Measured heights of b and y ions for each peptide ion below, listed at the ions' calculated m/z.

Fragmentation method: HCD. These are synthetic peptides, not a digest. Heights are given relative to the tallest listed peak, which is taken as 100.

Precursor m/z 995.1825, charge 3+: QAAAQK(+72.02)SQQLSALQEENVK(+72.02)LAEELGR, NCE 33
[987.547, 100%] (y8)
[787.431, 83%] (y7)
[674.347, 80%] (y6)
[474.267, 54%] (y4)
[1200.658, 43%] (y10)
[603.310, 39%] (y5)
[670.352, 35%] (b6)
[175.119, 32%] (y1)
[1458.743, 28%] (y12)
[1329.701, 27%] (y11)
[1586.802, 24%] (y13)
[342.177, 23%] (b4)
[757.384, 21%] (b7)
[1013.501, 21%] (b9)
[345.224, 20%] (y3)
[232.140, 19%] (y2)
[1086.615, 17%] (y9)
[200.103, 17%] (b2)
[507.254, 14%] (b9++)

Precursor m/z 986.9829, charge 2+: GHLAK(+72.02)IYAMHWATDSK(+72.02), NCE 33
[110.071, 100%] (H immonium)
[195.088, 85%] (b2)
[379.209, 76%] (b4)
[308.172, 67%] (b3)
[579.325, 50%] (b5)
[692.409, 47%] (b6)
[593.278, 15%] (y5)

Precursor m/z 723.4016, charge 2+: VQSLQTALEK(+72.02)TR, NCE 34
[175.119, 100%] (y1)
[1218.669, 70%] (y10)
[890.494, 43%] (y7)
[1018.553, 40%] (y8)
[228.134, 39%] (b2)
[315.166, 22%] (b3)
[789.446, 21%] (y6)
[276.167, 16%] (y2)
[718.409, 12%] (y5)
[1131.637, 12%] (y9)
[605.325, 7%] (y4)
[636.346, 6%] (b11++)

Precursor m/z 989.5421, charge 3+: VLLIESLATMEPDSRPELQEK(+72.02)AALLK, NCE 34
[213.160, 100%] (b2)
[326.244, 53%] (b3)
[1100.070, 42%] (y19++)
[777.946, 41%] (y13++)
[147.113, 34%] (y1)
[260.197, 32%] (y2)
[1064.551, 31%] (y18++)
[883.986, 30%] (y15++)
[1200.128, 30%] (y21++)
[1014.028, 23%] (y17++)
[1156.612, 18%] (y20++)
[972.572, 18%] (y8)
[948.507, 16%] (y16++)
[373.281, 15%] (y3)
[444.318, 13%] (y4)
[1554.885, 13%] (y13)
[1311.752, 13%] (y11)
[1264.649, 11%] (y22++)
[1321.191, 11%] (y23++)
[1377.733, 9%] (y24++)
[439.328, 8%] (b4)

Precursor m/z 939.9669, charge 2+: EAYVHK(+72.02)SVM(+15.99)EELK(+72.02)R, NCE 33
[175.119, 100%] (y1)
[364.150, 93%] (b3)
[1079.540, 83%] (y8)
[1279.656, 66%] (y9)
[708.861, 65%] (y10++)
[201.087, 58%] (b2)
[800.394, 48%] (b6)
[600.278, 47%] (b5)
[1416.715, 40%] (y10)
[488.319, 25%] (y3)
[992.508, 25%] (y7)
[375.235, 23%] (y2)
[746.404, 19%] (y5)
[887.426, 18%] (b7)
[893.440, 18%] (y6)
[758.395, 13%] (y11++)

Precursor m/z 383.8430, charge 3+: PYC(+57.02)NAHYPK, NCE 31
[244.166, 100%] (y2)
[526.735, 87%] (y8++)
[372.150, 73%] (b6++)
[445.203, 64%] (y7++)
[147.113, 56%] (y1)
[407.229, 51%] (y3)
[729.368, 35%] (y6)
[453.682, 32%] (b7++)
[743.293, 27%] (b6)
[261.123, 21%] (b2)
[606.234, 21%] (b5)
[544.288, 20%] (y4)
[535.197, 20%] (b4)
[889.398, 19%] (y7)
[421.154, 14%] (b3)
[615.325, 14%] (y5)
[272.648, 13%] (y4++)
[308.166, 8%] (y5++)
[906.356, 8%] (b7)
[365.188, 7%] (y6++)
[502.208, 1%] (b8++)
[1052.462, 1%] (y8)

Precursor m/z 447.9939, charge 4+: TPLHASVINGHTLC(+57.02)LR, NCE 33
[662.365, 100%] (y5)
[561.318, 44%] (y4)
[175.119, 42%] (y1)
[970.489, 40%] (y8)
[485.748, 39%] (y8++)
[856.446, 28%] (y7)
[493.261, 28%] (y13+++)
[448.234, 26%] (y3)
[400.216, 25%] (y6++)
[542.290, 24%] (y9++)
[670.859, 19%] (y12++)
[671.367, 18%] (b13++)
[799.424, 16%] (y6)
[635.340, 16%] (y11++)
[428.727, 13%] (y7++)
[739.388, 11%] (y13++)
[1083.573, 11%] (y9)
[607.320, 9%] (b6)
[449.251, 8%] (b4)
[288.203, 8%] (y2)
[1269.673, 8%] (y11)
[591.824, 7%] (y10++)
[563.307, 6%] (y15+++)
[520.288, 6%] (b5)
[225.129, 4%] (b4++)
[304.164, 4%] (b6++)
[1182.641, 3%] (y10)
[1340.710, 3%] (y12)
[706.388, 3%] (b7)
[530.956, 3%] (y14+++)
[260.648, 2%] (b5++)
[1341.727, 2%] (b13)
[199.108, 2%] (b2)

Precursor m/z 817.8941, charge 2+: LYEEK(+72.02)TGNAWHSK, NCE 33
[900.432, 100%] (y8)
[799.385, 64%] (y7)
[371.204, 64%] (y3)
[277.155, 56%] (b2)
[1100.548, 50%] (y9)
[1358.634, 49%] (y11)
[1229.591, 40%] (y10)
[234.145, 35%] (y2)
[557.283, 28%] (y4)
[406.197, 20%] (b3)
[628.320, 14%] (y5)
[742.363, 10%] (y6)
[550.778, 9%] (y9++)
[679.820, 8%] (y11++)
[761.352, 7%] (y12++)
[535.240, 7%] (b4)
[147.113, 5%] (y1)
[735.356, 5%] (b5)
[1078.505, 5%] (b9)
[615.299, 5%] (y10++)
[1521.697, 4%] (y12)
[1401.643, 3%] (b11)
[836.404, 2%] (b6)
[1488.675, 2%] (b12)

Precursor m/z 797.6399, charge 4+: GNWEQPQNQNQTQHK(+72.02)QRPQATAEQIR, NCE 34
[858.436, 100%] (y21+++)
[1174.594, 25%] (y19++)
[1053.544, 22%] (y17++)
[932.493, 22%] (y15++)
[817.940, 20%] (y13++)
[358.151, 17%] (b3)
[749.410, 17%] (y12++)
[783.399, 12%] (y19+++)
[881.969, 12%] (y14++)
[996.522, 12%] (y16++)
[1117.573, 12%] (y18++)
[487.194, 10%] (b4)
[175.119, 10%] (y1)
[1013.537, 8%] (y9)
[649.352, 8%] (y11++)
[826.085, 8%] (y20+++)
[1287.150, 7%] (y21++)
[172.072, 7%] (b2)
[1238.624, 5%] (y20++)
[585.323, 5%] (y10++)
[615.252, 4%] (b5)
[702.698, 3%] (y17+++)
[416.262, 3%] (y3)
[1236.082, 2%] (b20++)
[616.341, 2%] (y5)
[717.389, 2%] (y6)
[745.384, 2%] (y18+++)
[621.998, 2%] (y15+++)

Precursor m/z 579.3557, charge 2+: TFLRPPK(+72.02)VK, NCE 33
[147.113, 100%] (y1)
[640.403, 84%] (y5)
[912.530, 77%] (b7)
[1011.599, 63%] (b8)
[249.123, 63%] (b2)
[909.588, 61%] (y7)
[518.309, 52%] (b4)
[246.181, 41%] (y2)
[456.769, 39%] (b7++)
[796.504, 29%] (y6)
[528.832, 20%] (y8++)
[543.350, 14%] (y4)
[455.298, 9%] (y7++)
[362.207, 6%] (b3)

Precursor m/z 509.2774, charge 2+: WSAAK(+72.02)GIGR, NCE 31
[831.468, 100%] (y8)
[744.436, 98%] (y7)
[402.246, 83%] (y4)
[673.399, 48%] (y6)
[175.119, 39%] (y1)
[602.362, 38%] (y5)
[232.140, 36%] (y2)
[274.119, 20%] (b2)
[345.224, 7%] (y3)
[301.685, 7%] (y5++)
[345.156, 7%] (b3)
[416.193, 6%] (b4)
[337.203, 6%] (y6++)
[372.722, 4%] (y7++)
[843.436, 1%] (b8)
[616.309, 1%] (b5)
[673.330, 1%] (b6)
[786.414, 1%] (b7)

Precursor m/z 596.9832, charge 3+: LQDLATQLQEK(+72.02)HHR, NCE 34
[906.454, 100%] (y6)
[774.400, 89%] (y12++)
[1019.538, 88%] (y7)
[175.119, 72%] (y1)
[312.178, 69%] (y2)
[242.150, 64%] (b2)
[624.826, 63%] (y9++)
[660.344, 61%] (y10++)
[778.395, 56%] (y5)
[357.177, 53%] (b3)
[449.237, 50%] (y3)
[649.353, 44%] (y4)
[225.122, 43%] (y3++)
[1248.644, 42%] (y9)
[1147.597, 40%] (y8)
[716.886, 36%] (y11++)
[510.273, 19%] (y7++)
[1319.682, 18%] (y10)
[574.302, 16%] (y8++)
[838.429, 15%] (y13++)
[642.346, 11%] (b6)
[453.731, 6%] (y6++)
[770.404, 4%] (b7)